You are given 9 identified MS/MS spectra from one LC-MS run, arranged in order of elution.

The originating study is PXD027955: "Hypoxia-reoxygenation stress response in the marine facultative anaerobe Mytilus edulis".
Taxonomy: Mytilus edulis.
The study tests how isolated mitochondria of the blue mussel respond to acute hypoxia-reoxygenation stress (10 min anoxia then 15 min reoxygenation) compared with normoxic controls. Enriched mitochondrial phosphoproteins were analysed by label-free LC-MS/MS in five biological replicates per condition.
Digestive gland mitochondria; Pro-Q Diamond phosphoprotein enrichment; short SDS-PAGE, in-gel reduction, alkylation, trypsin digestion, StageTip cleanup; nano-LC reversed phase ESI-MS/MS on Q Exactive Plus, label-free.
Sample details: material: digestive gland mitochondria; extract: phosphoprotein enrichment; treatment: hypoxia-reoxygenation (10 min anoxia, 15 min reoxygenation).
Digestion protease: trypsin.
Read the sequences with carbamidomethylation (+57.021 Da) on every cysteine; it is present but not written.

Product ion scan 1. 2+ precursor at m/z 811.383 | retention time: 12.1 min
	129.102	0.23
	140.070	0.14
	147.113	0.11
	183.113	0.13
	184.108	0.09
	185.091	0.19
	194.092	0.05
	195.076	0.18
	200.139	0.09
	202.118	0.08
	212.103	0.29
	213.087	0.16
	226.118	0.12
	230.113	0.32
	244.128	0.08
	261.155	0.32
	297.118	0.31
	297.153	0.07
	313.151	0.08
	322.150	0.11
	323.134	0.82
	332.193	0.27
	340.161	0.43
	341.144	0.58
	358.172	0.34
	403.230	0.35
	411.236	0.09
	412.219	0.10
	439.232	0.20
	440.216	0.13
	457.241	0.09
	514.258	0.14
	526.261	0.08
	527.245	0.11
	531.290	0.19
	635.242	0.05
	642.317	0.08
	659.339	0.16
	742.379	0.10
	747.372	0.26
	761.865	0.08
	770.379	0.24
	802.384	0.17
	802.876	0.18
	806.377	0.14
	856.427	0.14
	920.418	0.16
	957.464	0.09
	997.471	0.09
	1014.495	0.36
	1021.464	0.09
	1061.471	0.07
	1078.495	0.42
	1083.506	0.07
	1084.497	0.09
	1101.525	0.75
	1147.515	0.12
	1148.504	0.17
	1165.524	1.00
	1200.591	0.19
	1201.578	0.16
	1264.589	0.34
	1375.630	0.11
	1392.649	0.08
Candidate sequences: {"QTQVSGTNM[Oxidation]QQAANK": "99%"}
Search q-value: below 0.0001
Stretches of unproven order: Q1-T2
Fragment assignments: 129.10 (y1-H2O) | 147.11 (y1) | 202.12 (a2) | 212.10 (b2-H2O) | 213.09 (b2-NH3) | 230.11 (b2) | 244.13 (y2-NH3) | 261.16 (y2) | 332.19 (y3) | 340.16 (b3-H2O) | 341.14 (b3-NH3) | 358.17 (b3) | 403.23 (y4) | 439.23 (b4-H2O) | 440.22 (b4-NH3) | 457.24 (b4) | 514.26 (y5-NH3) | 526.26 (b5-H2O) | 527.25 (b5-NH3) | 531.29 (y5) | 642.32 (y6-NH3) | 659.34 (y6) | 742.38 (y7-CH4SO) | 802.38 (precursor-H2O(2+)) | 802.88 (precursor-NH3(2+)) | 806.38 (y7) | 856.43 (y8-CH4SO) | 920.42 (y8) | 1014.50 (y10-CH4SO) | 1021.46 (y9) | 1061.47 (y10-NH3) | 1078.50 (y10) | 1101.53 (y11-CH4SO) | 1147.52 (y11-H2O) | 1148.50 (y11-NH3) | 1165.52 (y11) | 1200.59 (y12-CH4SO) | 1264.59 (y12) | 1375.63 (y13-NH3) | 1392.65 (y13)

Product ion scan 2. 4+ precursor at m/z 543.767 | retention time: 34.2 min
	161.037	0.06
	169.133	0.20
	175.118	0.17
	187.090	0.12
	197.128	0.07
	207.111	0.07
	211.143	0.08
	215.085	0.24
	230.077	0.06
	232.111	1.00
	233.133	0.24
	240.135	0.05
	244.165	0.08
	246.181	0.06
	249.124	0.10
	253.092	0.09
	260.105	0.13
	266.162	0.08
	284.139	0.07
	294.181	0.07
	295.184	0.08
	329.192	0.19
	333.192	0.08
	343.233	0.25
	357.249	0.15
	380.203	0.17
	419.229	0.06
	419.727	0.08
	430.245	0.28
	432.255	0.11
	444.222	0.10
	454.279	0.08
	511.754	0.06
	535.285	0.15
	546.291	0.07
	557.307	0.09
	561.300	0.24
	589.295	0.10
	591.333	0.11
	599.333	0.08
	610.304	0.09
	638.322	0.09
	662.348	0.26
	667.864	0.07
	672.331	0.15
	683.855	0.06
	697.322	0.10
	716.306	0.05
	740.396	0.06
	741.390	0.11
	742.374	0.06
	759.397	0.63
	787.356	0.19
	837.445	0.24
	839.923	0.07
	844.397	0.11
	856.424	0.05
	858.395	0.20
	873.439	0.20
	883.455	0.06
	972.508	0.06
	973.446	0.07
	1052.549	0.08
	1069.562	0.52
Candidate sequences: {"CVFSTQDHKPVNPTEKER": "99%"}
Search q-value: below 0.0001
Stretches of unproven order: C1-V2, T5-D7, K16-E17
Fragment assignments: 169.13 (int. PV-CO) | 175.12 (y1) | 197.13 (int. PV) | 232.11 (a2) | 253.09 (int. DH) | 260.11 (b2) | 266.16 (int. HK) | 380.20 (y6(2+)) | 432.26 (y3) | 535.29 (y9(2+)) | 561.30 (y4) | 589.30 (y15(3+)) | 599.33 (y10(2+)) | 638.32 (y16(3+)) | 662.35 (y5) | 667.86 (y11(2+)) | 741.39 (y6-H2O) | 742.37 (y6-NH3) | 759.40 (y6) | 839.92 (y14(2+)) | 856.42 (y7-NH3) | 873.44 (y7) | 883.46 (y15(2+)) | 972.51 (y8) | 1052.55 (y9-NH3) | 1069.56 (y9)

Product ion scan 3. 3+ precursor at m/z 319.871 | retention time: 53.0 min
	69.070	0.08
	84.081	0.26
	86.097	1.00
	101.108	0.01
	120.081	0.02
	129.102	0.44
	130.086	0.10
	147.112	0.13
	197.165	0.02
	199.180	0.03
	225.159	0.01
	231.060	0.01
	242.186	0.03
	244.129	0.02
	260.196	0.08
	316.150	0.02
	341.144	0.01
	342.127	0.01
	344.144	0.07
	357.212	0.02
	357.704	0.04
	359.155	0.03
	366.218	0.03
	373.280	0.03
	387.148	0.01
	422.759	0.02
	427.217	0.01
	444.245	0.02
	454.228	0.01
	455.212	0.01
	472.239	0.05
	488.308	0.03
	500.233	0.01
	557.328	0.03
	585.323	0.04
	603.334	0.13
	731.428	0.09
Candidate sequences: {"ILKDDILK": "99%"}
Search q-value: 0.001
Stretches of unproven order: none
Fragment assignments: 84.08 (imm(K-NH3)) | 86.10 (imm(L/I)) | 101.11 (imm(K)) | 129.10 (y1-H2O) | 130.09 (y1-NH3) | 147.11 (y1) | 199.18 (a2) | 231.06 (int. DD) | 242.19 (y2-H2O) | 244.13 (int. KD) | 260.20 (y2) | 344.14 (int. DDI) | 357.21 (y6-H2O(2+)) | 357.70 (y6-NH3(2+)) | 359.16 (int. KDD) | 366.22 (y6(2+)) | 373.28 (y3) | 422.76 (y7(2+)) | 472.24 (int. LKDD) | 488.31 (y4) | 557.33 (a5) | 585.32 (b5) | 603.33 (y5) | 731.43 (y6)

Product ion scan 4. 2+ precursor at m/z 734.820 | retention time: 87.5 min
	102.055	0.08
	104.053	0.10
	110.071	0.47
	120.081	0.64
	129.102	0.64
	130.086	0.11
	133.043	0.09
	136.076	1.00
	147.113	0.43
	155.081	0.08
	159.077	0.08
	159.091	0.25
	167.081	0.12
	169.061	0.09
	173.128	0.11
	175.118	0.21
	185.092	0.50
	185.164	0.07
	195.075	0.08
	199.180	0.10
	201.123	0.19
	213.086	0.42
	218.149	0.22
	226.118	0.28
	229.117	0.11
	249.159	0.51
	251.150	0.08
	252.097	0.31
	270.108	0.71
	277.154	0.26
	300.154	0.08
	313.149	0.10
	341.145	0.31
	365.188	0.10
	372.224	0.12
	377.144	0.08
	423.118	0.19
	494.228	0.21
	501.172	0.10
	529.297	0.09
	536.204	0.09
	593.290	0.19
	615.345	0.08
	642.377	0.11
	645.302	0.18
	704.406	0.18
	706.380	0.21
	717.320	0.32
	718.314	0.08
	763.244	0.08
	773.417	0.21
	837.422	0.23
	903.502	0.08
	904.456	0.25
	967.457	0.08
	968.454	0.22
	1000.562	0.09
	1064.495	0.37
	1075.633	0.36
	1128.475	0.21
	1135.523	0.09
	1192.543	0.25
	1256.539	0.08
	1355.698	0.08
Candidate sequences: {"DPGACMMLVEM[Oxidation]AK": "99%"}
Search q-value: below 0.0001
Stretches of unproven order: D1-P2
Fragment assignments: 102.06 (imm(E)) | 104.05 (imm(M)) | 129.10 (y1-H2O) | 130.09 (y1-NH3) | 133.04 (imm(C(cam))) | 147.11 (y1) | 185.09 (a2) | 195.08 (b2-H2O) | 201.12 (y2-NH3) | 213.09 (b2) | 218.15 (y2) | 226.12 (int. PGA) | 252.10 (b3-H2O) | 270.11 (b3) | 313.15 (a4) | 341.15 (b4) | 365.19 (y3) | 423.12 (int. CMM) | 494.23 (y4) | 501.17 (b5) | 529.30 (y5-CH4SO) | 536.20 (int. CMML) | 593.29 (y5) | 642.38 (y6-CH4SO) | 706.38 (y6) | 763.24 (b7) | 773.42 (y7-CH4SO) | 837.42 (y7) | 904.46 (y8-CH4SO) | 968.45 (y8) | 1064.50 (y9-CH4SO) | 1128.48 (y9) | 1135.52 (y10-CH4SO) | 1192.54 (y11-CH4SO) | 1256.54 (y11)

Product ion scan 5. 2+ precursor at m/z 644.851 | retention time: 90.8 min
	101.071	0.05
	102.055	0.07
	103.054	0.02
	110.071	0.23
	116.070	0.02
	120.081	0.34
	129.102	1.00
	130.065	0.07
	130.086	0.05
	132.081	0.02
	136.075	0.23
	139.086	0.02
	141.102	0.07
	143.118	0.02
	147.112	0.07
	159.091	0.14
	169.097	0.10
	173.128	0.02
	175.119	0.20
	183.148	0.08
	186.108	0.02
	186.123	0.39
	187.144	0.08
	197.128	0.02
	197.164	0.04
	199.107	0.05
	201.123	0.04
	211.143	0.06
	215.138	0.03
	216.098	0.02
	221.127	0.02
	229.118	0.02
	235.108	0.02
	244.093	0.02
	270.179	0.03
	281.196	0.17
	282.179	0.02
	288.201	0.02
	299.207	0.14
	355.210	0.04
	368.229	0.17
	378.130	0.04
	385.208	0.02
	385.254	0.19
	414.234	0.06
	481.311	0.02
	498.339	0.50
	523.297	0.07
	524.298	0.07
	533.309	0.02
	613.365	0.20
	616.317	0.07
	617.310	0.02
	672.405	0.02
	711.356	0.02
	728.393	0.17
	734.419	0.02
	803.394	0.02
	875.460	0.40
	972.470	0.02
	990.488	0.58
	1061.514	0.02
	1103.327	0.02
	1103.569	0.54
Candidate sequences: {"GKLDFDDLPLR": "99%"}
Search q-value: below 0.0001
Stretches of unproven order: G1-K2
Fragment assignments: 120.08 (imm(F)) | 169.10 (b2-NH3) | 175.12 (y1) | 183.15 (int. LP-CO) | 186.12 (b2) | 201.12 (int. LD-CO) | 211.14 (int. LP) | 229.12 (int. LD) | 281.20 (b3-H2O) | 282.18 (b3-NH3) | 288.20 (y2) | 299.21 (b3) | 368.23 (y3-NH3) | 378.13 (int. DFD) | 385.25 (y3) | 414.23 (b4) | 481.31 (y4-NH3) | 498.34 (y4) | 613.37 (y5) | 728.39 (y6) | 875.46 (y7) | 972.47 (y8-H2O) | 990.49 (y8) | 1103.57 (y9)

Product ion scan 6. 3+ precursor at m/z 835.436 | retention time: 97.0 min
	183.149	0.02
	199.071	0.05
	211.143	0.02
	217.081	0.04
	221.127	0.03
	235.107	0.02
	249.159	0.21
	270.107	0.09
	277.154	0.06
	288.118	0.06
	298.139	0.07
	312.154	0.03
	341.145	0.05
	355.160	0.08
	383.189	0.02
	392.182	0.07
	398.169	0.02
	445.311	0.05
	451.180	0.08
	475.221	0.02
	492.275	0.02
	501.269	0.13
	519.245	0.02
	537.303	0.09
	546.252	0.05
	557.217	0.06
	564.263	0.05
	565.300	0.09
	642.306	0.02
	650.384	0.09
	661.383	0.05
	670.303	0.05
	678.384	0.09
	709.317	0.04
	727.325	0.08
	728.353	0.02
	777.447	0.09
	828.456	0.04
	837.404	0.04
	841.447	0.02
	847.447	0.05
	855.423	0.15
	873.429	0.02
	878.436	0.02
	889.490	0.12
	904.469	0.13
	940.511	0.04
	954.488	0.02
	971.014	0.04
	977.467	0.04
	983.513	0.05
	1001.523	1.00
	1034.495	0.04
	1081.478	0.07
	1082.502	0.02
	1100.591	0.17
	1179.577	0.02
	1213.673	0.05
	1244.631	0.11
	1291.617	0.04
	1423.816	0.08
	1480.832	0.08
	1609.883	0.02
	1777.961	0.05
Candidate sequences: {"YIDTAYPAEGPLLVPGGESELGKK": "99%"}
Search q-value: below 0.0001
Stretches of unproven order: Y1-I2, T4-A5, P7-A8, P11-L12, G17-E18, S19-E20, L21-K23
Fragment assignments: 183.15 (int. PL-CO) | 199.07 (int. DT-H2O) | 211.14 (int. PL) | 217.08 (int. DT) | 235.11 (int. AY) | 249.16 (a2) | 270.11 (int. DTA-H2O) | 277.15 (b2) | 288.12 (int. DTA) | 298.14 (int. PAE) | 341.15 (int. PGGE) | 355.16 (int. PAEG) | 392.18 (b3) | 445.31 (y4) | 451.18 (int. DTAY) | 475.22 (b4-H2O) | 501.27 (y10(2+)) | 546.25 (b5-H2O) | 557.22 (int. PGGESE) | 564.26 (b5) | 661.38 (y6) | 709.32 (b6-H2O) | 727.33 (b6) | 847.45 (y8) | 889.49 (y18(2+)) | 904.47 (y9) | 971.01 (y19(2+)) | 983.51 (y10-H2O) | 1001.52 (y10) | 1081.48 (b10) | 1100.59 (y11) | 1179.58 (b23(2+)) | 1213.67 (y12) | 1291.62 (b12) | 1423.82 (y14) | 1480.83 (y15) | 1609.88 (y16) | 1777.96 (y18)

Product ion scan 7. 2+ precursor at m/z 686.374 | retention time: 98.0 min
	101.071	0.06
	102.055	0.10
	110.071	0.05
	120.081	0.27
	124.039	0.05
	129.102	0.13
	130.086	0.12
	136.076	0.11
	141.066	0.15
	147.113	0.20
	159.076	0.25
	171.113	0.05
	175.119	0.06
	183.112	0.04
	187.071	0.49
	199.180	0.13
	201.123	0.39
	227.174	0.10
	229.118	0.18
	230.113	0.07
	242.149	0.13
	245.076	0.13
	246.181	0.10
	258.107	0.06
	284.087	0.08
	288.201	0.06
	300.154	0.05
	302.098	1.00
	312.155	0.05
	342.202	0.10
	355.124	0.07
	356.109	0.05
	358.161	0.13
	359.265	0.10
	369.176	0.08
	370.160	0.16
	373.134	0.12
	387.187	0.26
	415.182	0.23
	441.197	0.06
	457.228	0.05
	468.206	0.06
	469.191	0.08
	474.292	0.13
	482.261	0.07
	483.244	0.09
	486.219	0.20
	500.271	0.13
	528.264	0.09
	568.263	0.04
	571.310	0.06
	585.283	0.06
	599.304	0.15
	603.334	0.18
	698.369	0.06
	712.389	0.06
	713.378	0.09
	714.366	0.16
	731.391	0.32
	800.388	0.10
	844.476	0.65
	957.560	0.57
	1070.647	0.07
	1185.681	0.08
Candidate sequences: {"GEDILLQEDLVK": "99%"}
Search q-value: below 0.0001
Stretches of unproven order: G1-E2
Fragment assignments: 101.07 (imm(Q)) | 102.06 (imm(E)) | 129.10 (y1-H2O) | 130.09 (y1-NH3) | 147.11 (y1) | 159.08 (a2) | 187.07 (b2) | 199.18 (int. IL-CO) | 201.12 (int. DI-CO) | 227.17 (int. IL) | 229.12 (int. DI) | 230.11 (int. QE-CO) | 242.15 (int. LQ) | 245.08 (int. ED) | 246.18 (y2) | 258.11 (int. QE) | 284.09 (b3-H2O) | 302.10 (b3) | 342.20 (int. DIL) | 355.12 (int. QED-H2O) | 358.16 (int. EDI) | 359.27 (y3) | 373.13 (int. QED) | 387.19 (a4) | 415.18 (b4) | 457.23 (int. EDLV) | 474.29 (y4) | 486.22 (int. LQED) | 500.27 (a5) | 528.26 (b5) | 603.33 (y5) | 713.38 (y6-H2O) | 714.37 (y6-NH3) | 731.39 (y6) | 844.48 (y7) | 957.56 (y8) | 1070.65 (y9) | 1185.68 (y10)

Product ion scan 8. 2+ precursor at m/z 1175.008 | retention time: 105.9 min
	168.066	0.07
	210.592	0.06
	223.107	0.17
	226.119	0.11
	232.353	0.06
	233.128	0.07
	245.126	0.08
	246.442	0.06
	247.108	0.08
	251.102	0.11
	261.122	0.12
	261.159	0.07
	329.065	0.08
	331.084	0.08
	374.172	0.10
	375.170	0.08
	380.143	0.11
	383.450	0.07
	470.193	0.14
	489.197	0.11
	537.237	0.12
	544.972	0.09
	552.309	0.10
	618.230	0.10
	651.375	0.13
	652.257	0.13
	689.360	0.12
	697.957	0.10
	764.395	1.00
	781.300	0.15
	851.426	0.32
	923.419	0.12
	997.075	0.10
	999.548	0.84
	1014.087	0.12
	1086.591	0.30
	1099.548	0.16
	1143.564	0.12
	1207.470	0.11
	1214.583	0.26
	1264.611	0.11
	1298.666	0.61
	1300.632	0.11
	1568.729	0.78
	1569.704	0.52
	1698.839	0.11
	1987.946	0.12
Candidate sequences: {"YPFEDEPQEDFTSPGFSQTK": "90%"}
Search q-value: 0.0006
Stretches of unproven order: Y1-P2, F3-E4, P7-E9, F11-T12, P14-K20
Fragment assignments: 233.13 (a2) | 261.12 (b2) | 374.17 (int. PFE) | 489.20 (int. PFED) | 537.24 (b4) | 652.26 (b5) | 764.40 (y7) | 781.30 (b6) | 851.43 (y8) | 1099.55 (y10) | 1214.58 (y11) | 1568.73 (y14)

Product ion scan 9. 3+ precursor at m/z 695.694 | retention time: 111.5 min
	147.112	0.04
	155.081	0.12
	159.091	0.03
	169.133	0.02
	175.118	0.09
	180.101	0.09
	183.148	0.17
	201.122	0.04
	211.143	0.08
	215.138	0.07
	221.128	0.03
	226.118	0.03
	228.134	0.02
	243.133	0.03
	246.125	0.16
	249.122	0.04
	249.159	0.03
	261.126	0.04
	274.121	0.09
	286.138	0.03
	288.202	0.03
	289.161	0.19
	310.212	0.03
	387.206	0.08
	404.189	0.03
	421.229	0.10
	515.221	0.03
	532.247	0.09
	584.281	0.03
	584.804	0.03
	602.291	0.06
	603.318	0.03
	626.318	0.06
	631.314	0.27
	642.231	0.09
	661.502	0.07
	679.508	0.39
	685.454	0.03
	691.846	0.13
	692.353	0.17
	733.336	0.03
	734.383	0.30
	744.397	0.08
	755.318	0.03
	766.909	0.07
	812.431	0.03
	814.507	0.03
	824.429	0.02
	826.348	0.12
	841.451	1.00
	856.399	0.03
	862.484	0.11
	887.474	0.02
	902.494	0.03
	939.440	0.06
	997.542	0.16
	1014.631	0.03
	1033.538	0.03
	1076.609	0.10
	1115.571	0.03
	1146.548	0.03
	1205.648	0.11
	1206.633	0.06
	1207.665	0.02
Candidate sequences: {"CIITNMQNLGVPIVQDGGR": "99%"}
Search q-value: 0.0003
Stretches of unproven order: C1-I2, T4-N5, Q7-L9, G10-V11
Fragment assignments: 175.12 (y1) | 183.15 (int. PI-CO) | 211.14 (int. PI) | 215.14 (int. IT) | 228.13 (int. NL) | 246.13 (a2) | 274.12 (b2) | 289.16 (y3) | 310.21 (int. VPI) | 387.21 (b3) | 404.19 (y4) | 421.23 (y8(2+)) | 515.22 (y5-NH3) | 532.25 (y5) | 584.28 (b5-H2O) | 602.29 (b5) | 631.31 (y6) | 733.34 (b6) | 744.40 (y7) | 824.43 (y8-NH3) | 841.45 (y8) | 997.54 (y10)